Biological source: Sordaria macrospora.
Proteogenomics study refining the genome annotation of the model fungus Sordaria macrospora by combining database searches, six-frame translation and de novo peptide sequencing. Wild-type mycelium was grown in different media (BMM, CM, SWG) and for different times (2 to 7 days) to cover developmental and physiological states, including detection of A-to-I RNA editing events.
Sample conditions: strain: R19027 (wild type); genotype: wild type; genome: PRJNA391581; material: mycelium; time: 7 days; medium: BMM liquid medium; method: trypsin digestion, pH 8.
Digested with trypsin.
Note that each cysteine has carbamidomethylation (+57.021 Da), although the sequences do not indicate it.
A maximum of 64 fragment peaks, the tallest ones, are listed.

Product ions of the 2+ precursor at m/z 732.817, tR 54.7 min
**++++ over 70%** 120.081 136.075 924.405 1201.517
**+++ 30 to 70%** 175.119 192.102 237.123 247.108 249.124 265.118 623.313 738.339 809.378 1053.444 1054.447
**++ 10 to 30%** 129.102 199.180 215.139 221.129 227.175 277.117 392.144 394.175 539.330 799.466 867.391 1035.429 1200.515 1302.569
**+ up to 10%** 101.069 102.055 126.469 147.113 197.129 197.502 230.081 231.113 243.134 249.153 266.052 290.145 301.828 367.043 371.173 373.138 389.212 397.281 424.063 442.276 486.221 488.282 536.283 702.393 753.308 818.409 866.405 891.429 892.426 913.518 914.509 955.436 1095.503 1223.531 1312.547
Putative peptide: YTFEDADSFVDR [very high]
PTMs: none | Theoretical neutral mass: 1463.6205 Da | Matched intensity: 68% | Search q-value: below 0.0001 | Species: Sordaria macrospora | Residues whose order the peaks leave open: Y1-T2
Annotated peaks:
m/z 102.055: imm(E)
m/z 120.081: imm(F)
m/z 136.075: imm(Y)
m/z 175.119: y1+
m/z 221.129: int(TF-CO)
m/z 231.113: int(TF-H2O)
m/z 237.123: a2+
m/z 247.108: b2-H2O+
m/z 249.124: int(TF)
m/z 265.118: b2+
m/z 277.117: int(FE)
m/z 290.145: y2+
m/z 389.212: y3+
m/z 392.144: int(FED)
m/z 394.175: b3-H2O+
m/z 536.283: y4+
m/z 623.313: y5+
m/z 738.339: y6+
m/z 809.378: y7+
m/z 924.405: y8+
m/z 1035.429: y9-H2O+
m/z 1053.444: y9+
m/z 1054.447: y9+ 13C
m/z 1200.515: y10+